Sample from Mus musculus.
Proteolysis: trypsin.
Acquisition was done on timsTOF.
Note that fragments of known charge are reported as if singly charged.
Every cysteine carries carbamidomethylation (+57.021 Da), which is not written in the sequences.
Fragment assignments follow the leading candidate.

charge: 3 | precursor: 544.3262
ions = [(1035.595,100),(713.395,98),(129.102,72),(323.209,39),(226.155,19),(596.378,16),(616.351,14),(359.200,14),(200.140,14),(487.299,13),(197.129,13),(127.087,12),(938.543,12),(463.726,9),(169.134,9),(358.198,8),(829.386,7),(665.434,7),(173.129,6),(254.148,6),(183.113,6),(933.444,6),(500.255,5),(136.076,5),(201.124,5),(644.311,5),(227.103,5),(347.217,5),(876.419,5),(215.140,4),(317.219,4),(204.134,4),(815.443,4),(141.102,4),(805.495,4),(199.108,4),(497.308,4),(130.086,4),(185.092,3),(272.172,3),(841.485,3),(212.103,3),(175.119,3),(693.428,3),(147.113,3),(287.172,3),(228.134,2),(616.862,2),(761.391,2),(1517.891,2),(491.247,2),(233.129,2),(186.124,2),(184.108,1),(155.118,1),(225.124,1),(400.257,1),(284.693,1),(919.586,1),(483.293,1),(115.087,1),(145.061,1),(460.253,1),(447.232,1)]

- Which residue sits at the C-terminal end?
  The residue is arginine (R).

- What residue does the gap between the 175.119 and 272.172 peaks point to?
  Measured gap 97.053 versus residue mass 97.053: a match to proline (P).

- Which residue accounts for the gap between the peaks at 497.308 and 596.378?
  The interval measures 99.070 and matches valine (V), residue mass 99.068.

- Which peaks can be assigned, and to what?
  169.13 [internal-PV-CO] | 173.13 [a2] | 175.12 [y1] | 183.11 [b2-H2O] | 197.13 [internal-PV] | 199.11 [internal-PE-CO] | 200.14 [internal-AK] | 201.12 [b2] | 226.16 [internal-KP] | 227.10 [internal-PE] | 254.15 [b3-H2O] | 272.17 [y2] | 287.17 [internal-SAK] | 323.21 [internal-PPK] | 347.22 [b7 2+] | 400.26 [b4] | 487.30 [y4] | 497.31 [b5] | 596.38 [b6] | 665.43 [a7] | 693.43 [b7] | 713.40 [y6] | 841.49 [y7] | 938.54 [y8] | 1035.60 [y9] | 1517.89 [y14]

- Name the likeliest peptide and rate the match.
  LSAKPVPPKPESKPR
Probability: 99%

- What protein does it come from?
  High mobility group nucleosome-binding domain-containing protein 3 (Hmgn3, Q9DCB1), residues 30 to 44.

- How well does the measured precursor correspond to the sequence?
  A theoretical m/z of 544.3262 puts the error at +0.1 ppm.

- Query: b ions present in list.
  b2, b4, b5, b6 and b7.

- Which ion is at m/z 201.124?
  m/z 201.124 represents b2, namely the first 2 residues (LS), charge 1+.